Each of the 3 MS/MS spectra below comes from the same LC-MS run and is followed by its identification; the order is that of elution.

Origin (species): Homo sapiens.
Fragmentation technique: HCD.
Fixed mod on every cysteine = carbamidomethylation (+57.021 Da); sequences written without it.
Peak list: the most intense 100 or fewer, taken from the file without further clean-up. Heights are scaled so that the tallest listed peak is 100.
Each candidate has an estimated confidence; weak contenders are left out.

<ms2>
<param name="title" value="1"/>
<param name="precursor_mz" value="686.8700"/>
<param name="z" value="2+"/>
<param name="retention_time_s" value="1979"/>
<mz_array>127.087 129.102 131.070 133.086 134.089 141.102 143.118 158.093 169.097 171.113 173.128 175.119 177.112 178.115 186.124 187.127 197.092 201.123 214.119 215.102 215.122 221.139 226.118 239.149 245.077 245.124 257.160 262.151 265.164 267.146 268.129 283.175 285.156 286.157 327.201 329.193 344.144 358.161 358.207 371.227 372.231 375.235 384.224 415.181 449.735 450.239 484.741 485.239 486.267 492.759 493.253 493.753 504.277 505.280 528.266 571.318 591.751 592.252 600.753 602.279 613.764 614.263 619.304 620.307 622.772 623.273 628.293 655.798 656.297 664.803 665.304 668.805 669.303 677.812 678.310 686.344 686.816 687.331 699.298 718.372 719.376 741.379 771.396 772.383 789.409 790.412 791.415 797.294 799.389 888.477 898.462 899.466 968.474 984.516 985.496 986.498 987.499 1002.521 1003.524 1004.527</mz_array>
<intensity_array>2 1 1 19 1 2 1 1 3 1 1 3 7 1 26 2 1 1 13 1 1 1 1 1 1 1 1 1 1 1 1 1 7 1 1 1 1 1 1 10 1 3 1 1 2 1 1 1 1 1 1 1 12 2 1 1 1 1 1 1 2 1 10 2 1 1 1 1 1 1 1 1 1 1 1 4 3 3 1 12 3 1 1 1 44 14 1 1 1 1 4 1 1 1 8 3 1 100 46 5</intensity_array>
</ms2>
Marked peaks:
143.118: internal-VA-28
158.093: y1-17
171.113: internal-VA
173.128: internal-LS-28
175.119: y1
186.124: internal-NV-28
187.127: internal-NV-28 iso1
201.123: internal-LS
214.119: internal-NV
215.102: internal-VD
215.122: internal-NV iso1
245.077: internal-DE
245.124: y2-17
262.151: y2
285.156: internal-NVA
286.157: internal-NVA iso1
344.144: internal-VDE
358.161: internal-DEL
358.207: y3-17
371.227: b3
372.231: b3 iso1
375.235: y3
384.224: internal-NVAV
415.181: internal-AVDE
486.267: y4-18
492.759: y9-18^2
493.253: y9-17^2
493.753: y9-17^2 iso1
504.277: y4
505.280: y4 iso1
602.279: y5-17
619.304: y5
620.307: y5 iso1
718.372: y6
719.376: y6 iso1
771.396: y7-18
772.383: y7-17
789.409: y7
790.412: y7 iso1
791.415: y7 iso2
888.477: y8
984.516: y9-18
985.496: y9-17
986.498: y9-17 iso1
987.499: y9-17 iso2
1002.521: y9
1003.524: y9 iso1
1004.527: y9 iso2
Best candidate: [Acetyl]-SLKNVAVDELSR
Probability: 90%
Order taken from the database: S1-K3

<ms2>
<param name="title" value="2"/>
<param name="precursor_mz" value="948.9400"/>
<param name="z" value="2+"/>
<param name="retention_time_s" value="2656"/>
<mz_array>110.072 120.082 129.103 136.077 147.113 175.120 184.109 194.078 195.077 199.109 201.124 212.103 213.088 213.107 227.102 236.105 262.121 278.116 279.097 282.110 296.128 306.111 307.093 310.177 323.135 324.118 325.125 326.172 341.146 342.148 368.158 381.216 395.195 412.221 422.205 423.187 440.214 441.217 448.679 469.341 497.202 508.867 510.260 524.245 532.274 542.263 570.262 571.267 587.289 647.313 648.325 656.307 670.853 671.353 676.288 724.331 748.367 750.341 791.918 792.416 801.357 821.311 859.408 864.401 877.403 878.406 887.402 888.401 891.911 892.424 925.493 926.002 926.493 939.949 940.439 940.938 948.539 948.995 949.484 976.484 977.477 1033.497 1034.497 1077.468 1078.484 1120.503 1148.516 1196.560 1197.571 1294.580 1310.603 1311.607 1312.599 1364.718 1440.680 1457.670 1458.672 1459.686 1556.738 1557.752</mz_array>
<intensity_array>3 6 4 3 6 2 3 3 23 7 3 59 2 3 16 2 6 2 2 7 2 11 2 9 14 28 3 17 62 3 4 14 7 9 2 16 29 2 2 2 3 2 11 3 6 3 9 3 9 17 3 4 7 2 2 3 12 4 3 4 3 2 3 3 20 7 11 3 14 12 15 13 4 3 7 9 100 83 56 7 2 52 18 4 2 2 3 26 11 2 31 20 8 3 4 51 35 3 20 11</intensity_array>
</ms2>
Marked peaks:
110.072: imm. H
120.082: imm. F
129.103: y1-18
136.077: imm. Y
147.113: y1
184.109: a2
195.077: b2-17
199.109: internal-PE-28
212.103: b2
213.107: b2 iso1
227.102: internal-PE
262.121: internal-FN
278.116: internal-NY
310.177: y2
323.135: b3-18
324.118: b3-17
325.125: b3-17 iso1
326.172: internal-PEV
341.146: b3
342.148: b3 iso1
368.158: internal-ETH
381.216: y3
412.221: a4
422.205: b4-18
423.187: b4-17
440.214: b4
441.217: b4 iso1
497.202: internal-ETHE
510.260: y4
570.262: b5-17
571.267: b5-17 iso1
587.289: b5
647.313: y5
748.367: y6
877.403: y7
878.406: y7 iso1
891.911: y15^2
939.949: precursor-18^2
940.439: precursor-17^2
940.938: precursor-17^2 iso1
976.484: y8
1033.497: y9
1034.497: y9 iso1
1196.560: y10
1197.571: y10 iso1
1310.603: y11
1311.607: y11 iso1
1457.670: y12
1458.672: y12 iso1
1459.686: y12 iso2
1556.738: y13
1557.752: y13 iso1
Best candidate: NPEVFNYGVETHEAYK
Probability: 99%
Order taken from the database: none

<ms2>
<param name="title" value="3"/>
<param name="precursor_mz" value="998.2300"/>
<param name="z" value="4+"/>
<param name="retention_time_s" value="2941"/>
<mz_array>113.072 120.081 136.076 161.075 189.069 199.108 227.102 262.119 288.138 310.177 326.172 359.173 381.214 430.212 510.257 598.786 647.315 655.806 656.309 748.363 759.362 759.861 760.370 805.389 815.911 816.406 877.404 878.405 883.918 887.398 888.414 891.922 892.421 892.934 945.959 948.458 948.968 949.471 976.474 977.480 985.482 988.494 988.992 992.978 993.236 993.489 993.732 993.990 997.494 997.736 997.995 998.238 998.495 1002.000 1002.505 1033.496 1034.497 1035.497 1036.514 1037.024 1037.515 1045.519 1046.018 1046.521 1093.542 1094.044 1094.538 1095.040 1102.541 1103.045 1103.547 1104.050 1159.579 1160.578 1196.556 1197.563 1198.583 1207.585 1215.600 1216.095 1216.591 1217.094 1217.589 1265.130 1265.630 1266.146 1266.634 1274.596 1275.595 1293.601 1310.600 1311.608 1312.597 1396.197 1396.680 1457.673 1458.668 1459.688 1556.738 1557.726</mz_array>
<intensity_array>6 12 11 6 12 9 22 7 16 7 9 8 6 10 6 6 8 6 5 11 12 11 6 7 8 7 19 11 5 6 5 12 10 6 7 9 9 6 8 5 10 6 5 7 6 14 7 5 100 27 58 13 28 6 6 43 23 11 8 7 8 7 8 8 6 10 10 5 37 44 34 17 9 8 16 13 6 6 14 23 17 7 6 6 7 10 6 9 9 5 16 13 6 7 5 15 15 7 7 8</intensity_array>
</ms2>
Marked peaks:
120.081: imm. F
136.076: imm. Y
310.177: y2
326.172: internal-PEV
381.214: y3
510.257: y4
598.786: y10^2
647.315: y5
655.806: y11^2
656.309: y11^2 iso1
748.363: y6
877.404: y7
878.405: y7 iso1
888.414: b16-17^2
891.922: y15^2
892.421: y15^2 iso1
976.474: y8
977.480: y8 iso1
1033.496: y9
1034.497: y9 iso1
1035.497: y9 iso2
1196.556: y10
1197.563: y10 iso1
1310.600: y11
1311.608: y11 iso1
1457.673: y12
1458.668: y12 iso1
1556.738: y13
Best candidate: YAM[Oxidation]NLEPRATDKDITGTLSNPEVFNYGVETHEAYK
Probability: 90%
Order taken from the database: Y1-N20, P21-E22, Y34-K35